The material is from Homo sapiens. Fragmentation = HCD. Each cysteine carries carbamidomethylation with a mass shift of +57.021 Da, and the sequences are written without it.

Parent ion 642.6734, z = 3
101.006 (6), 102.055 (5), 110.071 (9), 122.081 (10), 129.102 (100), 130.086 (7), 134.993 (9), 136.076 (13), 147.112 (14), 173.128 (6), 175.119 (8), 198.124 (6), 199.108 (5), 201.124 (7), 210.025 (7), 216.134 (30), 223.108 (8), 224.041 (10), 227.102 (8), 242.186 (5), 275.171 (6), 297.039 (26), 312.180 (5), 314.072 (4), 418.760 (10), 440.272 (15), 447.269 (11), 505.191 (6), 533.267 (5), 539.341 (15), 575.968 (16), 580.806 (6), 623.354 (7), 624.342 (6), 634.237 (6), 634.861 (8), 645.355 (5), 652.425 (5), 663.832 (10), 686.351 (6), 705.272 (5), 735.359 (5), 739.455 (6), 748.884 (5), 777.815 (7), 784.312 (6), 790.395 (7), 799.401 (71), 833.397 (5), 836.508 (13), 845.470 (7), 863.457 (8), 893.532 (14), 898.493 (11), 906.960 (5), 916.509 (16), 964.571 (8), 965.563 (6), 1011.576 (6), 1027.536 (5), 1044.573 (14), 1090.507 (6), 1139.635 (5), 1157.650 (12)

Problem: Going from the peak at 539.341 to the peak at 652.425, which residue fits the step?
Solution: The gap amounts to 113.084; the matching residue is leucine or isoleucine (L/I) at residue mass 113.084.

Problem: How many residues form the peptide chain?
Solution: The peptide has 17 residues.

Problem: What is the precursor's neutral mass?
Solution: 1924.998 Da, which is the difference m/z − 1.00728 multiplied by 3.

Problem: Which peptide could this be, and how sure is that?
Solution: ISKPEYDEAGPSIVHRK
ID confidence: near certain

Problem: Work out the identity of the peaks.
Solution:
147.112 → y1
440.272 → y3
539.341 → y4
652.425 → y5
739.455 → y6
836.508 → y7
418.760 → y7++
893.532 → y8
447.269 → y8++
964.571 → y9
686.351 → y12++
799.401 → y14++
533.267 → y14+++
863.457 → y15++
575.968 → y15+++
906.960 → y16++
201.124 → b2
833.397 → b7
1090.507 → b10
129.102 → y1-H2O
130.086 → y1-NH3
790.395 → y14-H2O++
735.359 → b14-NH3++
173.128 → a2
505.191 → PEYD internal
634.237 → PEYDE internal
705.272 → PEYDEA internal
102.055 → Imm-E
110.071 → Imm-H
136.076 → Imm-Y
Probable second peptide in the scan: KLQATVQELQK, 2+, precursor 643.38. Ions: b2 242.186, y2 275.171, y5 645.355, y7 845.470, b8 898.493, y8 916.509, b9 1011.576, y9 1044.573, b10 1139.635, y10 1157.650